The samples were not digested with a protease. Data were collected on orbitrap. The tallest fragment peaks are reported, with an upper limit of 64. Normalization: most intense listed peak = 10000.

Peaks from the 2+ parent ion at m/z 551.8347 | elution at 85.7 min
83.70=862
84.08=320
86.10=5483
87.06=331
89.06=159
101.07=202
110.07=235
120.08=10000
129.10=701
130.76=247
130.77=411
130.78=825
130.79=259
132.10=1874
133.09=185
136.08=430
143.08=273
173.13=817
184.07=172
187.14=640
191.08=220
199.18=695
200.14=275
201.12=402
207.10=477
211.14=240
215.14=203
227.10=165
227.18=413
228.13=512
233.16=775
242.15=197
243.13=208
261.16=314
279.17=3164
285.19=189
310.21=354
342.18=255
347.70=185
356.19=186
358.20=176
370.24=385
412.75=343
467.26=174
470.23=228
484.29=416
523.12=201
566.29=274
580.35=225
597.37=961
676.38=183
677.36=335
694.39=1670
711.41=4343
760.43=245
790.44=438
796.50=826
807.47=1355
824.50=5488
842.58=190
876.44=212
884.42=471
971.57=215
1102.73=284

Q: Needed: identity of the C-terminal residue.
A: Leucine or isoleucine, symbol L/I.

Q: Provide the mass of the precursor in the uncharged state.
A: It is 1101.655 Da, since (m/z − 1.00728) × 2 gives that value.

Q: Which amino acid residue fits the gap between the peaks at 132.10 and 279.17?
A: A difference of 147.07 is observed; it matches phenylalanine (F), residue mass 147.07.

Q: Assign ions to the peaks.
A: y1 +L = 132.10 | y2 +F = 279.17 | b3 +KLQ = 370.24 | b4 +N = 484.29 | b5 +L = 597.37 | b6 +N = 711.41 | b7 +I = 824.50 | b7^2 = 412.75 | b8 +F = 971.57 | y2-H2O = 261.16 | b4-NH3 = 467.26 | b5-NH3 = 580.35 | b6-NH3 = 694.39 | b6-NH3^2 = 347.70 | b7-NH3 = 807.47 | a7 = 796.50 | internal NL-CO = 200.14 | internal NL = 228.13 | internal LQ = 242.15 | internal NLN = 342.18 | internal LQN = 356.19 | internal QNLN = 470.23 | imm. K-NH3 = 84.08 | imm. L/I = 86.10 | imm. N = 87.06 | imm. Q = 101.07 | imm. F = 120.08

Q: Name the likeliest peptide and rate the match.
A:
* KLQNLNIFL (confidence 99%)

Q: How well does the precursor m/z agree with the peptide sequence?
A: Compared with the calculated m/z (551.8346), the error amounts to +0.2 ppm.

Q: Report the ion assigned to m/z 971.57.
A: Identity of m/z 971.57: b8 - the first 8 residues (KLQNLNIF), charge 1+.

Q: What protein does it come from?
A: Ubiquitin-like modifier-activating enzyme 6 (UBA6, A0AVT1), residues 457 to 465.